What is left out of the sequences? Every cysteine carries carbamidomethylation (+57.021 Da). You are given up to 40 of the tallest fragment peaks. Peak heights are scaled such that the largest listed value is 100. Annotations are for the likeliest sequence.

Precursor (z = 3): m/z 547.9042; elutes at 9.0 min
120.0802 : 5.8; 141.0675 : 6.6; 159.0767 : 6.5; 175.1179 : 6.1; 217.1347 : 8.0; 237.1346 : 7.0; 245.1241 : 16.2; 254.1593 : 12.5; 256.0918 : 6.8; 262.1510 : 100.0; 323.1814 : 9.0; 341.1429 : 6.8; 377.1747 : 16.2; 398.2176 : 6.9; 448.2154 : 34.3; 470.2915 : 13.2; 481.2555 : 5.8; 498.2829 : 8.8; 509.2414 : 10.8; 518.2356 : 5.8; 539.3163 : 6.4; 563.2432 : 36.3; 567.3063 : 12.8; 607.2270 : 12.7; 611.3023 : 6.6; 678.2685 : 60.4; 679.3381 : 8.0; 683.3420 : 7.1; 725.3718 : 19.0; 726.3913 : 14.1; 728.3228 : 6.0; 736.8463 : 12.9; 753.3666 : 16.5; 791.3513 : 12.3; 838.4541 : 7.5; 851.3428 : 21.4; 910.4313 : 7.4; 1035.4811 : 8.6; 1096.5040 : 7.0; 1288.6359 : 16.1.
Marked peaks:
mz,ion
175.1179,y1 +R
262.1510,y2 +S
377.1747,y3 +D
448.2154,y4 +A
563.2432,y5 +D
678.2685,y6 +D
791.3513,y7 +L
1035.4811,y9 +PF
518.2356,y9^2
1288.6359,y11 +PR
728.3228,y12^2 +S[+79.9663]
607.2270,b5
851.3428,b7 +PF
245.1241,y2-NH3
679.3381,y12-H3PO4^2
736.8463,y13-H3PO4^2
256.0918,b3-H3PO4
509.2414,b5-H3PO4
753.3666,b7-H3PO4
1096.5040,b10-H3PO4
159.0767,a2
254.1593,internal-PR
498.2829,internal-PRPF
726.3913,internal-PRPFLD
120.0802,immonium F
Proposed sequence: ADS[+79.9663]PRPFLDDADSR 0.99
PTMs: phosphorylation on S3 | Chemical formula: C65H101N20O28P | Calculated mass: 1640.6832 Da | Precursor mass error: +4.6 ppm

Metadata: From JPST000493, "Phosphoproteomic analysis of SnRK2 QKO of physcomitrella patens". Sample conditions: organism: Physcomitrella patens. Proteins were subjected to digestion with trypsin. Mass spectrometer: TripleTOF 5600.